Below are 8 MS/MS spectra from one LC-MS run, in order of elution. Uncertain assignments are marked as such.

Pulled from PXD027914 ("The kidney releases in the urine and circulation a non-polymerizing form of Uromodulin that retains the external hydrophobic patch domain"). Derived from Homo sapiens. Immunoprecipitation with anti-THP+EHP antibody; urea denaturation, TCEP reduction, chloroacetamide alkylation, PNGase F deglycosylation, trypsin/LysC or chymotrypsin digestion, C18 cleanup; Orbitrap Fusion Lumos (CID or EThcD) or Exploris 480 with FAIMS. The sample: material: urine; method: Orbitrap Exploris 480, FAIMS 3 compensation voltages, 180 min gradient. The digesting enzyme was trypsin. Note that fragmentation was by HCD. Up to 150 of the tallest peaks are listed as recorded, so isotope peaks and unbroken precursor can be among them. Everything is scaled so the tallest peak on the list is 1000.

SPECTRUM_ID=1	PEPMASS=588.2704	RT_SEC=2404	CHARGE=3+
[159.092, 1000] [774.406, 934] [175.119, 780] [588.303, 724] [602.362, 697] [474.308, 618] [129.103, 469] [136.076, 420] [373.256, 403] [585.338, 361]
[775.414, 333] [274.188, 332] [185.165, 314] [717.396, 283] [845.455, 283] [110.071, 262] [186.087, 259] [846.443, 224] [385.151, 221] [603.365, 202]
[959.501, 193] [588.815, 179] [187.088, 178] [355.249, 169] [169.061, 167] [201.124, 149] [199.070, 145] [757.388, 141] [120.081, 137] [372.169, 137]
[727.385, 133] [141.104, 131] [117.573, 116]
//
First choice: ESWGQESNAGN[Deamidated]QTVVR
Probability: 98%
Monoisotopic mass: 1761.7918 Da
Ion assignments: {"159.092": "Imm-W", "774.406": "y7", "175.119": "y1", "602.362": "y5", "474.308": "y4", "373.256": "y3", "585.338": "y5-NH3", "775.414": "y7 13C", "274.188": "y2", "717.396": "y6", "845.455": "y8", "186.087": "int(GQ)", "385.151": "b3-H2O", "603.365": "y5 13C", "959.501": "y9", "355.249": "y3-H2O", "201.124": "int(TV)", "199.070": "b2-H2O", "757.388": "y7-NH3", "372.169": "int(WGQ)"}

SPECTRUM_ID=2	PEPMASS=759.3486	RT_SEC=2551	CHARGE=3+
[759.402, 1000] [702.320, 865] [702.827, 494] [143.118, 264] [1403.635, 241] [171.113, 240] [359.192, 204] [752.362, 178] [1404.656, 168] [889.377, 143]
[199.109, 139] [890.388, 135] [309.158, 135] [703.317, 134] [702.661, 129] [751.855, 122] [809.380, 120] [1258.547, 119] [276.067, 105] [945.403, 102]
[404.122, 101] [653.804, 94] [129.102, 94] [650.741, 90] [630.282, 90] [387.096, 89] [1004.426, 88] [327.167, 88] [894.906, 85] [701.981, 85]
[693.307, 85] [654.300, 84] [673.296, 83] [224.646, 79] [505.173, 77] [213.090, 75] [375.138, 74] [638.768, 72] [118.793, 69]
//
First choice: AVPTQC[Carbamidomethyl]DVPPNSRFDC[Carbamidomethyl]APDK picked at isotope +2
Probability: 90%
Monoisotopic mass: 2273.0205 Da
Ion assignments: {"702.320": "y12++", "702.827": "y12++ 13C", "143.118": "a2", "1403.635": "y12", "171.113": "b2", "359.192": "y3", "752.362": "y13++ 13C", "1404.656": "b13-H2O", "889.377": "y15++", "199.109": "int(PT)", "309.158": "int(PPN)", "751.855": "y13++", "809.380": "y14++", "276.067": "int(C[Carbamidomethyl]D)", "404.122": "int(QC[Carbamidomethyl]D)", "653.804": "y11++", "129.102": "y1-H2O", "327.167": "int(PTQ)", "701.981": "y18+++", "693.307": "y12-H2O++", "654.300": "y11++ 13C", "505.173": "int(TQC[Carbamidomethyl]D)"}

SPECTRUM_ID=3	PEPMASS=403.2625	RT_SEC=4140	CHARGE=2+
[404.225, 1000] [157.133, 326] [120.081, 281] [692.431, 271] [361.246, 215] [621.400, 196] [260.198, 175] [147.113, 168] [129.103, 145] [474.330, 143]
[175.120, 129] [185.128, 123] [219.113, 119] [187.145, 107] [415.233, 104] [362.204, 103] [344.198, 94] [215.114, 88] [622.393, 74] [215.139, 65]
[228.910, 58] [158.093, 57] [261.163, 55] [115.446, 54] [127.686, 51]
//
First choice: IAFLTIK
Probability: 99%
Monoisotopic mass: 804.5109 Da | Specificity: one end was not made by the enzyme
Ion assignments: {"157.133": "a2", "120.081": "Imm-F", "692.431": "y6", "361.246": "y3", "621.400": "y5", "260.198": "y2", "147.113": "y1", "129.103": "y1-H2O", "474.330": "y4", "185.128": "b2", "219.113": "int(AF)", "187.145": "int(LT-CO)", "215.139": "int(LT)"}

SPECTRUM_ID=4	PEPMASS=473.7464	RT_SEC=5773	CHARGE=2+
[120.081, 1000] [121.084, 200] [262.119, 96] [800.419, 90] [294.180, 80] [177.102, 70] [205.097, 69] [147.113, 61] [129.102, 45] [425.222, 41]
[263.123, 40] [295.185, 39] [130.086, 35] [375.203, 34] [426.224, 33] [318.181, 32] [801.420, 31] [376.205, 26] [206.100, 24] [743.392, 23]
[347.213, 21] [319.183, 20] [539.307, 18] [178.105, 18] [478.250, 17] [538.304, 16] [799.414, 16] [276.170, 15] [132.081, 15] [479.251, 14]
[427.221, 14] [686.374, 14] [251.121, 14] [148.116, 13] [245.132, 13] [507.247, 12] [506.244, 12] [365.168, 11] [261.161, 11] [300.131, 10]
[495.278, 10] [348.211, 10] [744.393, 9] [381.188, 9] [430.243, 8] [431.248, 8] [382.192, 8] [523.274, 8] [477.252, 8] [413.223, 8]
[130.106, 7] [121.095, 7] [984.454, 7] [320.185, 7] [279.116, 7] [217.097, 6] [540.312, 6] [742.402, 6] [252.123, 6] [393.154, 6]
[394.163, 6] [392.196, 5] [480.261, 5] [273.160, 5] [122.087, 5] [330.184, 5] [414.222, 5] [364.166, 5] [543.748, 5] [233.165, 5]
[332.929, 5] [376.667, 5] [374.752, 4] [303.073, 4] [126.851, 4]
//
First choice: FGGFLMFK
Probability: 99%
Monoisotopic mass: 945.4782 Da | Specificity: one end was not made by the enzyme
Ion assignments: {"120.081": "Imm-F", "121.084": "Imm-F 13C", "262.119": "b3", "294.180": "y2", "177.102": "a2", "205.097": "b2", "147.113": "y1", "129.102": "y1-H2O", "425.222": "y3", "263.123": "b3 13C", "130.086": "y1-NH3", "375.203": "int(GGFL)", "318.181": "int(GFL)", "206.100": "b2 13C", "178.105": "a2 13C", "538.304": "y4", "799.414": "y7", "276.170": "y2-H2O", "251.121": "int(MF-CO)", "148.116": "y1 13C", "245.132": "int(LM)", "261.161": "int(FL)", "130.106": "y1-H2O 13C", "279.116": "int(MF)", "122.087": "Imm-F 13C2", "233.165": "int(FL-CO)"}

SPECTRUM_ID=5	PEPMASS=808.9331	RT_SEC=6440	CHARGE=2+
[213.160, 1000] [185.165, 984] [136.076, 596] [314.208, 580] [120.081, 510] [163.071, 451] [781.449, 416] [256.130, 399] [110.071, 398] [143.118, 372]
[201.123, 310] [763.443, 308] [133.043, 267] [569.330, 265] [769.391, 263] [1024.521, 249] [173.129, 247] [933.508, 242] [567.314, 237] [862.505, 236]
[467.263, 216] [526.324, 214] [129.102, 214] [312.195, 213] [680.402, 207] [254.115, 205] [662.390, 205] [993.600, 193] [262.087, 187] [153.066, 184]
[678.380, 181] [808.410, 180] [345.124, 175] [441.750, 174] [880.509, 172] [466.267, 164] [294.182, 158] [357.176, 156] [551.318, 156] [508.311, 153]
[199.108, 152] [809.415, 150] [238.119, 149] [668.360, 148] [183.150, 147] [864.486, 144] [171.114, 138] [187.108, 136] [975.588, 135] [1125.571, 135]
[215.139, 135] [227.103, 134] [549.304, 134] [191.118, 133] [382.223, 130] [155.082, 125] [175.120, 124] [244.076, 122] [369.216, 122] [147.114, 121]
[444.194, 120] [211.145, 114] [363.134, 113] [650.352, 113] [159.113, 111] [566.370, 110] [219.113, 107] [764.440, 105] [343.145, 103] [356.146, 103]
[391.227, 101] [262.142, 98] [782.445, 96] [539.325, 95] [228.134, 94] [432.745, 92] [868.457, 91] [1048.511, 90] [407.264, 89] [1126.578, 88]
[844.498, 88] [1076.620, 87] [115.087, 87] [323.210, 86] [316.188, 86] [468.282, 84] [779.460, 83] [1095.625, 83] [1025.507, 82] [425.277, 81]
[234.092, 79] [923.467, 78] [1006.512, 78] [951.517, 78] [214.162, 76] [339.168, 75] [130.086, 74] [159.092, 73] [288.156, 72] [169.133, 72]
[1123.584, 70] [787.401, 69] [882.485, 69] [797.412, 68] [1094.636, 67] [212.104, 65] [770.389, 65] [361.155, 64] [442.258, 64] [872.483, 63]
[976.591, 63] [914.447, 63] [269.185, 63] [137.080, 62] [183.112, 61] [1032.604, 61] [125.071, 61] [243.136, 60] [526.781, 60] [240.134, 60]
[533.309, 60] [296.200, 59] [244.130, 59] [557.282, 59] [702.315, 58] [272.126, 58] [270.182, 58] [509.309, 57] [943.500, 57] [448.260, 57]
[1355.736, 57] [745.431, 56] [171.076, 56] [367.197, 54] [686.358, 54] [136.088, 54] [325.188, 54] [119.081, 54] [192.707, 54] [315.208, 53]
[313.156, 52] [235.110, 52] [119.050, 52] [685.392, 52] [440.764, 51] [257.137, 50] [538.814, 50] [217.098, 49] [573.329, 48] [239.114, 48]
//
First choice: LVTPTPGLTLTC[Carbamidomethyl]TVSG
Probability: 85%
Other contenders: LVTPTGPLTLTC[Carbamidomethyl]TVSG, probability 10%
The order of two neighbouring residues is in doubt.
Monoisotopic mass: 1615.8491 Da | Specificity: one end was not made by the enzyme
Ion assignments (top candidate): {"213.160": "b2", "185.165": "a2", "314.208": "b3", "163.071": "y2", "256.130": "int(TPG)", "133.043": "Imm-C(cam)", "567.314": "int(PTPGLT)", "862.505": "b9-H2O", "993.600": "b10", "345.124": "int(TC[Carbamidomethyl]T-H2O)", "880.509": "b9", "466.267": "int(PTPGL)", "238.119": "int(TPG-H2O)", "975.588": "b10-H2O", "363.134": "int(TC[Carbamidomethyl]T)", "343.145": "int(C[Carbamidomethyl]TV-H2O)", "262.142": "y3", "1076.620": "b11-H2O", "316.188": "int(TLT)", "779.460": "b8", "214.162": "b2 13C", "288.156": "int(TVS)", "1094.636": "b11", "361.155": "int(C[Carbamidomethyl]TV)", "976.591": "b10-H2O 13C", "296.200": "b3-H2O", "244.130": "y3-H2O", "1355.736": "b13"}

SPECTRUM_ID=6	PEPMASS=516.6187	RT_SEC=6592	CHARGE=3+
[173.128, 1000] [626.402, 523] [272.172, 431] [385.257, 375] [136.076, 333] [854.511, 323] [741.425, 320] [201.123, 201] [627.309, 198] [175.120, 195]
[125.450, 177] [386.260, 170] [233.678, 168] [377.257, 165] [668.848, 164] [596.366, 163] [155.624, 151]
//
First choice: SISGSYVLDQILPR
Probability: 99%
Monoisotopic mass: 1546.8355 Da | Specificity: one end was not made by the enzyme
Ion assignments: {"173.128": "a2", "626.402": "y5", "272.172": "y2", "385.257": "y3", "136.076": "Imm-Y", "854.511": "y7", "741.425": "y6", "201.123": "b2", "175.120": "y1", "386.260": "y3 13C"}

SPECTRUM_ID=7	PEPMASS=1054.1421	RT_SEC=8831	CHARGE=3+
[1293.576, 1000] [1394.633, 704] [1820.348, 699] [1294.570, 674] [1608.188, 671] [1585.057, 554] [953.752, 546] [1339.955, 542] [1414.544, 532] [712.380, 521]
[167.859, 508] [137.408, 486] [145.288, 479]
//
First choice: LLDGDLTSDPSYFQN[Deamidated]VTGC[Carbamidomethyl]SNYYNFLR
Probability: 45%
Other contenders: LLDGDLTSDPSYFQ[Deamidated]NVTGC[Carbamidomethyl]SNYYNFLR, probability 15%
Ion assignments (top candidate): {"1293.576": "y10", "1394.633": "y11", "1294.570": "y10 13C", "712.380": "y5"}

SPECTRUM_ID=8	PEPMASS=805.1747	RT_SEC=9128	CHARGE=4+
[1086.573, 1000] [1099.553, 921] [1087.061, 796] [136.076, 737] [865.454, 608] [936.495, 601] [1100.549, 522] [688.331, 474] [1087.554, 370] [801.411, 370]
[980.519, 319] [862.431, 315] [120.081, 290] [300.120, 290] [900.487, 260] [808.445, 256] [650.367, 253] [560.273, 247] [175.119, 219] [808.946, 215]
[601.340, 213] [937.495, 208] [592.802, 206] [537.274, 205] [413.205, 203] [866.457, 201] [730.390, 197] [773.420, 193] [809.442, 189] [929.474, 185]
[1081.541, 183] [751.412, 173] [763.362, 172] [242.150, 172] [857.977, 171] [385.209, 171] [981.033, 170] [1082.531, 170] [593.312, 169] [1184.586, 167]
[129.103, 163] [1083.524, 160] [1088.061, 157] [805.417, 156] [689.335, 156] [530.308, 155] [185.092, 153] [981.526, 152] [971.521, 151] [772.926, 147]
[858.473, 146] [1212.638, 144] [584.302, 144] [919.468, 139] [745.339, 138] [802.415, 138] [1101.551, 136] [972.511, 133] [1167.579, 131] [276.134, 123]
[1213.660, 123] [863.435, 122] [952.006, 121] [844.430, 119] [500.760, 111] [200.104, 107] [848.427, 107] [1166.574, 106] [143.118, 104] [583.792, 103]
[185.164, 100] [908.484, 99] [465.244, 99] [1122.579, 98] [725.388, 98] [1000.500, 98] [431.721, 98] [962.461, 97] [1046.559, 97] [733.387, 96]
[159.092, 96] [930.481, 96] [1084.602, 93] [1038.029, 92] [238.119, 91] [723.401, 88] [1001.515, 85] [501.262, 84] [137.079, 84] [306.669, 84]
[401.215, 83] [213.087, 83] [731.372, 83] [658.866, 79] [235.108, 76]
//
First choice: EGKEYGVVLAPDGSTVAVEPLLAGLEAGLQGR, carrying a sodium ion in place of a proton (+21.982 Da) at an undetermined site
Probability: 90%
Ion assignments: {"1086.573": "y22++", "136.076": "Imm-Y", "980.519": "y20++", "862.431": "b8", "900.487": "y9", "808.445": "y16++", "175.119": "y1", "808.946": "y16++ 13C", "601.340": "y6", "730.390": "y7", "809.442": "y16++ 13C2", "763.362": "b7", "242.150": "int(LAG)", "857.977": "y17++", "530.308": "y5", "971.521": "y10", "772.926": "y15++", "858.473": "y17++ 13C", "745.339": "b7-H2O", "863.435": "b8 13C", "952.006": "y19++", "844.430": "b8-H2O", "908.484": "y18++", "431.721": "b8++", "962.461": "b19++", "1046.559": "b10", "1084.602": "y11", "1038.029": "y21++", "723.401": "y14++", "137.079": "Imm-Y 13C"}